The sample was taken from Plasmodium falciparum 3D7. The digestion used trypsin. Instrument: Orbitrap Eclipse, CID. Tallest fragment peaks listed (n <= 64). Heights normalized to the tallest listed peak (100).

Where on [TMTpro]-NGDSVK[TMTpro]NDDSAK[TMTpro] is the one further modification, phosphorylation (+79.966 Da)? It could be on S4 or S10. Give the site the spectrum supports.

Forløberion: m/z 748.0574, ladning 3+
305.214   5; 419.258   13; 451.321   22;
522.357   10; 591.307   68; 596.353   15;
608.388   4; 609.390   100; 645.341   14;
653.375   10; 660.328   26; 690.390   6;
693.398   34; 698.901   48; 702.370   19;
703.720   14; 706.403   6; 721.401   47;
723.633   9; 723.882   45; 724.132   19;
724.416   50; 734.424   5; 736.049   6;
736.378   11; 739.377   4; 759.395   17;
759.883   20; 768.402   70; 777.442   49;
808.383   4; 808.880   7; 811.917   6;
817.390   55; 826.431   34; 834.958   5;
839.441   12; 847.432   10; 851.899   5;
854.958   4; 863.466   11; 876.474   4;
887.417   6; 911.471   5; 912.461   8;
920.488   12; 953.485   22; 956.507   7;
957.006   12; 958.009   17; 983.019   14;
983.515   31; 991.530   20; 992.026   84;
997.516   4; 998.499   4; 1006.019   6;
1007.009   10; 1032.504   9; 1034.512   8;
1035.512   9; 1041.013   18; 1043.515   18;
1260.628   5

The signal assigned to y3 at 609.390, y4 at 724.416 and b9^2 at 817.390 is compatible with S4 and not with S10. It sits on S4: [TMTpro]-NGDS[Phospho]VK[TMTpro]NDDSAK[TMTpro].

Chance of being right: 99%
Fragment assignments:
| m/z | ion |
|---|---|
| 451.321 | y1 |
| 522.357 | y2 |
| 609.390 | y3 |
| 724.416 | y4 |
| 839.441 | y5 |
| 953.485 | y6 |
| 693.398 | y7^2 |
| 826.431 | y9^2 |
| 912.461 | y11^2 |
| 419.258 | b1 |
| 591.307 | b3 |
| 645.341 | b6^2 |
| 702.370 | b7^2 |
| 759.883 | b8^2 |
| 817.390 | b9^2 |
| 706.403 | y4-H2O |
| 734.424 | y8-NH3^2 |
| 777.442 | y9-H3PO4^2 |
| 834.958 | y10-H3PO4^2 |
| 863.466 | y11-H3PO4^2 |
| 660.328 | b4-H3PO4 |
| 759.395 | b5-H3PO4 |
| 596.353 | b6-H3PO4^2 |
| 653.375 | b7-H3PO4^2 |
| 768.402 | b9-H3PO4^2 |
| 808.383 | b9-H2O^2 |
| 808.880 | b9-NH3^2 |
| 811.917 | b10-H3PO4^2 |
| 851.899 | b10-H2O^2 |
| 847.432 | b11-H3PO4^2 |
| 887.417 | b11-H2O^2 |
| 305.214 | cleaved tag |